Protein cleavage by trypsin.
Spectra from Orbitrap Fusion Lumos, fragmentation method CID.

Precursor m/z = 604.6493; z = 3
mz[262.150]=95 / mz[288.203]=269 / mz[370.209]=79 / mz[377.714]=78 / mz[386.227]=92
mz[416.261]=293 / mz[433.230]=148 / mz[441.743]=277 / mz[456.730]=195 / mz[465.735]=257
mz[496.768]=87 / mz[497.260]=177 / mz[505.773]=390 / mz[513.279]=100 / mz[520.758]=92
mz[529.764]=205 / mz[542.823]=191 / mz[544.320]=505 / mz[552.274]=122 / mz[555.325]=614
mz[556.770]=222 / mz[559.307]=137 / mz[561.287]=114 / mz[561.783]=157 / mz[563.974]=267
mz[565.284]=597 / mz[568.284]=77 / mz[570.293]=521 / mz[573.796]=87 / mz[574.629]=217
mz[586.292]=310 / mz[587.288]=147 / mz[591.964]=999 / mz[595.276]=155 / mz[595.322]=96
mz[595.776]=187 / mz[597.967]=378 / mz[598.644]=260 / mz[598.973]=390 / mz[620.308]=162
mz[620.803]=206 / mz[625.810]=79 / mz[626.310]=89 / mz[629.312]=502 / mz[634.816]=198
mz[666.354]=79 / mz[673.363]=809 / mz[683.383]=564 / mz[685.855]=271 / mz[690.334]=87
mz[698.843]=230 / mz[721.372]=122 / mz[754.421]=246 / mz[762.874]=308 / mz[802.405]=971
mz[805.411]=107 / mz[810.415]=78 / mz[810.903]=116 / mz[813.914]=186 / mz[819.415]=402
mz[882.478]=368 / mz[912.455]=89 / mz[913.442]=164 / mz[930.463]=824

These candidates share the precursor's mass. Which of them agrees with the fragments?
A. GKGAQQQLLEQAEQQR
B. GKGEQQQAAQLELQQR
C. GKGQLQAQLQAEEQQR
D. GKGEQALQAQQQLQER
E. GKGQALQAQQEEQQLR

E.

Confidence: confident
Fragment matches:
  288.203 y2
  370.209 QQL internal
  377.714 b8^2+
  416.261 y3
  433.230 b9-NH3^2+
  441.743 b9^2+
  456.730 y7-H2O^2+
  465.735 y7^2+
  496.768 b10-H2O^2+
  497.260 b10-NH3^2+
  505.773 b10^2+
  520.758 y8-H2O^2+
  529.764 y8^2+
  544.320 y4
  555.325 b6
  556.770 y9-NH3^2+
  561.287 b11-H2O^2+
  561.783 b11-NH3^2+
  565.284 y9^2+
  570.293 b11^2+
  598.644 parent-H2O^3+
  598.973 parent-NH3^3+
  620.308 y10-H2O^2+
  620.803 y10-NH3^2+
  625.810 b12-H2O^2+
  626.310 b12-H2O^2+ M+1
  629.312 y10^2+
  634.816 b12^2+
  666.354 b7-NH3
  673.363 y5
  683.383 b7
  685.855 y11^2+
  690.334 b13-NH3^2+
  698.843 b13^2+
  721.372 y12^2+
  754.421 b8
  762.874 b14^2+
  802.405 y6
  810.415 b15-H2O^2+
  810.903 b15-NH3^2+
  813.914 y14^2+
  819.415 b15^2+
  882.478 b9
  912.455 y7-H2O
  913.442 y7-NH3
  930.463 y7